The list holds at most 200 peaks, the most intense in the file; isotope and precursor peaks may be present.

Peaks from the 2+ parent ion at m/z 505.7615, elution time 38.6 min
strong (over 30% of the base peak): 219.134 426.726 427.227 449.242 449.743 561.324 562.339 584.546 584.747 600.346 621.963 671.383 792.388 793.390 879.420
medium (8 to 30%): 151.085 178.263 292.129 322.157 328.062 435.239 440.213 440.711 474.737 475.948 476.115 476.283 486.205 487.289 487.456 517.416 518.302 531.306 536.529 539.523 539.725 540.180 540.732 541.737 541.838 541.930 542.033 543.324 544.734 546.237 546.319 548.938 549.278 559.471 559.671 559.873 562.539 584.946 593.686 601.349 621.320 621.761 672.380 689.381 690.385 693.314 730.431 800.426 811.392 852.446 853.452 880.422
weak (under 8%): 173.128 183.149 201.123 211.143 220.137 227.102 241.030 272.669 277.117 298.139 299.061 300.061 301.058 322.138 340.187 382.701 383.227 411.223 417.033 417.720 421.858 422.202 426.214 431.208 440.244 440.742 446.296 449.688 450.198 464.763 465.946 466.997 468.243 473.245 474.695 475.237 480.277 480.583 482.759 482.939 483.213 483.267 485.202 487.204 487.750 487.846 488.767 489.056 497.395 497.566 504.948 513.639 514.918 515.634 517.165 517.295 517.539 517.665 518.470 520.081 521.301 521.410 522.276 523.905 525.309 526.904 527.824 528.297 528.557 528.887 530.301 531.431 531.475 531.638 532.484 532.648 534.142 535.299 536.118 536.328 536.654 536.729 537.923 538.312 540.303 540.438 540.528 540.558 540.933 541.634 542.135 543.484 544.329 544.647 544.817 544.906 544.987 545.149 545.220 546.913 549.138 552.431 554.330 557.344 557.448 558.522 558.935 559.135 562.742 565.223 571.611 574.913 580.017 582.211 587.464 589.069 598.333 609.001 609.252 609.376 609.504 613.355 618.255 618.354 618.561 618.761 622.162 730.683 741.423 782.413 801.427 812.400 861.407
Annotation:
- y2-H2O, 201.123
- y2, 219.134
- y2 isotope, 220.137
- b3, 322.138
- y7-H2O 2+, 417.720
- a4, 422.202
- y7 2+, 426.726
- y7 2+ isotope, 427.227
- b8-H2O 2+, 431.208
- b8 2+, 440.213
- b8 2+ isotope, 440.711
- y4, 446.296
- b4, 450.198
- y5, 561.324
- b5, 565.223
- y6, 689.381
- y6 isotope, 690.385
- b6, 693.314
- b7, 792.388
- b7 isotope, 793.390
- y7, 852.446
- y7 isotope, 853.452
- b8-H2O, 861.407
- b8, 879.420
- b8 isotope, 880.422
Candidates:
* SAYQDKVSL [confident, 99%]
Formula: C44H71N11O16 | Calculated mass: 1009.5080 Da | Share of listed intensity explained: 27% | Protein match: Aggrecan core protein (ACAN, P16112) | Precursor neutral mass: 1009.508 Da

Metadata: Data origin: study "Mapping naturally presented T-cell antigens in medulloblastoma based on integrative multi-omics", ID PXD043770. The sample was obtained from Homo sapiens. Recorded for this sample: material: brain tumor tissue; clinical group: medulloblastoma; extract: HLA class I immunoprecipitation (W6/32). No protease was used to prepare these peptides. Peptides were fragmented with CID and the spectra were recorded on Orbitrap Fusion Lumos.